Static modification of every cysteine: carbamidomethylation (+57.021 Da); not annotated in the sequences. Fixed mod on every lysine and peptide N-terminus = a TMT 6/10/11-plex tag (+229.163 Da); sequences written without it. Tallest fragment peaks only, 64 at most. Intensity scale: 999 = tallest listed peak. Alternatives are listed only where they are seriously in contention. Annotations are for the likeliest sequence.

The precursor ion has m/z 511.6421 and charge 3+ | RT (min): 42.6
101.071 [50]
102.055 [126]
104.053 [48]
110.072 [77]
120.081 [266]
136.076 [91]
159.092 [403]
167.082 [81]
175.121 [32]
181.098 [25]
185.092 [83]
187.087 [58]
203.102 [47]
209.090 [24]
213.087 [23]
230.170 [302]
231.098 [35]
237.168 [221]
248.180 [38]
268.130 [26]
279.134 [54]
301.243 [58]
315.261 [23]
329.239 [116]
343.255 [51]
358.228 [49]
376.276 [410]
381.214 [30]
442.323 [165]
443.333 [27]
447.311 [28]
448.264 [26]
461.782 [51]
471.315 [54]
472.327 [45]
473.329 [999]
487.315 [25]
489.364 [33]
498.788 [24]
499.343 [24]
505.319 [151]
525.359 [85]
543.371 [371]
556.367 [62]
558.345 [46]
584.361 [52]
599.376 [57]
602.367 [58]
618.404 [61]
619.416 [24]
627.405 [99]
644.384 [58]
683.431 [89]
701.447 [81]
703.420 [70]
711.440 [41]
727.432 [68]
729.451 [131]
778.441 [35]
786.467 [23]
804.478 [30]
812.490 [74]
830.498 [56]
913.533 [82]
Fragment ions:
376.276 y1
473.329 y2
237.168 y2++
602.367 y3
703.420 y4
329.239 b1
442.323 b2
543.371 b3
729.451 b4
830.498 b5
584.361 y3-H2O
525.359 b3-H2O
711.440 b4-H2O
812.490 b5-H2O
913.533 b6-H2O
301.243 a1
185.092 internal TT-H2O
203.102 internal TT
213.087 internal TE-H2O
231.098 internal TE
102.055 E immonium
159.092 W immonium
230.170 tag ion
Top hit: VITWTTEPK 0.99
PTMs: only the fixed ones | Chemical formula: C66[13C]8H119N13[15N]2O19 | Calculated mass: 1531.9016 Da | Bond coverage: 8 of 8 | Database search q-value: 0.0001 | Protein: CLIP-associating protein 2 (Clasp2, Q99JD4) | Location: 817-825 | Observed mass: 1531.904 Da | Order not shown by the fragments: none

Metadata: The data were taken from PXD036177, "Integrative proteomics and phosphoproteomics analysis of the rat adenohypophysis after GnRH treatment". Sample species: Rattus norvegicus. The sample: material: adenohypophysis; multiplexed conditions: negative control and GnRH (gonadorelin) treated. Protease for the digest: trypsin. Fragmentation: HCD; instrument: Q Exactive HF.